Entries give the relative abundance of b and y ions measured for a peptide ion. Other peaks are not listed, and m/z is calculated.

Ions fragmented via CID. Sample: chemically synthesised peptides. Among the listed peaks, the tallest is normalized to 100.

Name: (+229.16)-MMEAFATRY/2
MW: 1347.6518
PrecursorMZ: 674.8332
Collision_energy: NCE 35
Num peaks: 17
329.171 1 y5++
338.182 4 y2+
361.211 27 b1+
439.230 5 y3+
492.251 17 b2+
494.731 2 y8++
510.267 25 y4+
584.296 100 b8++
621.294 68 b3+
657.336 21 y5+
692.331 39 b4+
728.373 62 y6+
839.399 48 b5+
857.415 20 y7+
910.436 49 b6+
988.456 46 y8+
1011.484 17 b7+

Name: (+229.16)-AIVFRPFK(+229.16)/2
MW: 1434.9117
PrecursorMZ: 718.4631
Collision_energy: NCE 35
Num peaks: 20
301.207 56 b1+
376.276 49 y1+
388.753 8 y4++
414.291 54 b2+
457.295 15 b6++
462.287 5 y5++
511.821 17 y6++
513.360 58 b3+
523.344 9 y2+
530.829 37 b7++
568.363 35 y7++
620.397 100 y3+
660.428 71 b4+
776.498 10 y4+
816.529 54 b5+
913.582 13 b6+
923.566 51 y5+
1022.635 47 y6+
1060.651 28 b7+
1135.719 44 y7+

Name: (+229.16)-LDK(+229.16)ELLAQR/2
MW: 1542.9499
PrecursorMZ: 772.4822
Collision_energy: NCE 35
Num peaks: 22
303.178 1 y2+
343.254 4 b1+
374.215 4 y3+
458.281 27 b2+
472.794 6 b4++
487.299 7 y4+
529.337 9 b5++
543.845 100 y7++
585.879 17 b6++
600.383 28 y5+
601.359 16 y8++
621.397 14 b7++
685.426 25 b8++
729.425 7 y6+
815.539 5 b3+
944.582 19 b4+
1057.666 6 b5+
1086.683 32 y7+
1170.750 8 b6+
1201.710 7 y8+
1241.787 7 b7+
1369.846 16 b8+

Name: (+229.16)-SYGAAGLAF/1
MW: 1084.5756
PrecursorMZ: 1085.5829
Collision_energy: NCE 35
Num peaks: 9
317.202 2 b1+
480.266 10 b2+
537.287 16 b3+
608.324 31 b4+
679.361 34 b5+
736.383 64 b6+
769.388 2 y8+
849.467 99 b7+
920.504 100 b8+

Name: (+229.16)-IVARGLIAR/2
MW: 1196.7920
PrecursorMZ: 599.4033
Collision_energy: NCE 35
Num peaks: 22
175.119 25 y1+
246.156 5 y2+
335.234 4 b4++
343.254 33 b1+
359.240 5 y3+
363.745 3 b5++
420.287 9 b6++
428.280 9 y8++
442.323 25 b2+
472.324 5 y4+
476.829 26 b7++
512.347 54 b8++
513.360 28 b3+
529.346 47 y5+
669.461 28 b4+
685.447 4 y6+
726.482 4 b5+
756.484 8 y7+
839.566 11 b6+
855.552 20 y8+
952.651 17 b7+
1023.688 100 b8+

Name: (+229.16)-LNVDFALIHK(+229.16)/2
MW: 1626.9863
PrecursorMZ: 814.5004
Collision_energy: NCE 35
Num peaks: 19
343.254 12 b1+
376.276 49 y1+
457.297 18 b2+
513.335 68 y2+
556.366 15 b3+
586.355 1 y8++
626.419 29 y3+
643.377 2 y9++
671.393 100 b4+
739.503 19 y4+
818.461 6 b5+
889.498 27 b6+
957.608 79 y6+
1002.582 48 b7+
1072.635 26 y7+
1115.666 55 b8+
1171.704 14 y8+
1252.725 21 b9+
1285.747 22 y9+

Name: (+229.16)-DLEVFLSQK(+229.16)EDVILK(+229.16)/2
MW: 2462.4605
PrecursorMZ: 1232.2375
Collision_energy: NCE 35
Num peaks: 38
345.197 3 b1+
376.276 17 y1+
458.281 10 b2+
489.360 29 y2+
587.324 47 b3+
602.444 21 y3+
651.924 3 y7++
686.392 38 b4+
701.512 56 y4+
715.953 1 y8++
759.950 13 b9++
816.011 9 y10++
816.539 21 y5+
824.472 3 b10++
833.461 49 b5+
881.985 62 b11++
889.545 16 y11++
931.519 39 b12++
939.079 25 y12++
945.582 19 y6+
946.545 38 b6+
988.061 23 b13++
1003.601 8 y13++
1033.577 12 b7+
1044.603 22 b14++
1060.143 100 y14++
1161.635 7 b8+
1302.840 23 y7+
1430.898 9 y8+
1517.930 52 y9+
1518.893 37 b9+
1631.014 26 y10+
1647.936 14 b10+
1762.963 57 b11+
1778.083 22 y11+
1862.031 16 b12+
1877.151 9 y12+
1975.115 22 b13+

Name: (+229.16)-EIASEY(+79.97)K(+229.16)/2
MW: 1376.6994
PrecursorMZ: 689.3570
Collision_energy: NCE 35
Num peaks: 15
359.213 86 b1+
376.276 86 y1+
418.194 33 y4++
453.712 4 y5++
472.297 78 b2+
510.254 5 y6++
543.334 73 b3+
619.305 46 y2+
630.366 36 b4+
748.348 5 y3+
759.409 35 b5+
835.380 85 y4+
906.417 100 y5+
1002.438 21 b6+
1019.501 55 y6+

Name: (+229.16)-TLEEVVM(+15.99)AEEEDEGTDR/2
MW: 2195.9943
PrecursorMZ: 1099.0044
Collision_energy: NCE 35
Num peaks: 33
331.218 5 b1+
391.194 1 y3+
444.302 13 b2+
448.215 31 y4+
475.689 2 y8++
573.345 35 b3+
575.728 1 y10++
577.258 100 y5+
692.285 27 y6+
698.780 1 y12++
702.387 69 b4+
801.456 66 b5+
812.836 2 y14++
821.327 28 y7+
900.524 79 b6+
933.899 6 y16++
950.370 40 y8+
1047.559 31 b7+
1079.412 15 y9+
1118.596 12 b8+
1150.449 42 y10+
1247.639 26 b9+
1297.485 34 y11+
1376.682 20 b10+
1396.553 25 y12+
1495.622 20 y13+
1505.724 18 b11+
1620.751 58 b12+
1624.664 19 y14+
1749.794 17 b13+
1753.707 8 y15+
1866.791 9 y16+
1907.863 2 b15+

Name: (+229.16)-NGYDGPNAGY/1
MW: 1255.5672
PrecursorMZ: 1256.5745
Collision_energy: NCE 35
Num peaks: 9
401.235 2 b2+
564.298 8 b3+
679.325 100 b4+
736.346 8 b5+
833.399 1 b6+
913.369 1 y9+
947.442 14 b7+
1018.479 25 b8+
1075.501 15 b9+